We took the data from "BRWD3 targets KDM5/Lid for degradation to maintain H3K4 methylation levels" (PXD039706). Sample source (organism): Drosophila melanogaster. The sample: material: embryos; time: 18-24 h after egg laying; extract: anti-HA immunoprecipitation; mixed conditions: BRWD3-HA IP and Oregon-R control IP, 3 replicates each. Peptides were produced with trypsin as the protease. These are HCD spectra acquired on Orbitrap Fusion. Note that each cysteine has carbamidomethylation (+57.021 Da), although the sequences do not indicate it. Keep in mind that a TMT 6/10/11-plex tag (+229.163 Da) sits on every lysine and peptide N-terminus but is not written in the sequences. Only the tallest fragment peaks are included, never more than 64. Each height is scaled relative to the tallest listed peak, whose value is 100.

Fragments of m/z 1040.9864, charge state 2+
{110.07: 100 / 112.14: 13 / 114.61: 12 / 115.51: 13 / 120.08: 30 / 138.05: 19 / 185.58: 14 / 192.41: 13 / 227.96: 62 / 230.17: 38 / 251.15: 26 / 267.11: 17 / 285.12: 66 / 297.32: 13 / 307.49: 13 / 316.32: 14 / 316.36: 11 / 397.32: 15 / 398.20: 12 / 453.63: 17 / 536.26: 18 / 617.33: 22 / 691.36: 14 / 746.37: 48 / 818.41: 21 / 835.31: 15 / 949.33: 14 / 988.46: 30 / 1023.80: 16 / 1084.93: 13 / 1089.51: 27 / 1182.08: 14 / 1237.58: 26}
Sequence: SNWEAGNTFTCSVLHE
P(correct): 90%
Mass error: +2.9 ppm; Matched intensity: 52%; Bond coverage: 6 of 15; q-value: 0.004; Residues whose order the peaks leave open: S1-W3, A5-N7, F9-V13, H15-E16
Peak labels:
| m/z | ion |
|---|---|
| 110.07 | immonium H |
| 120.08 | immonium F |
| 230.17 | intact tag |
| 251.15 | int(LH) |
| 267.11 | y2-H2O+ |
| 285.12 | y2+ |
| 398.20 | y3+ |
| 617.33 | b3+ |
| 746.37 | b4+ |
| 988.46 | b7+ |
| 1089.51 | b8+ |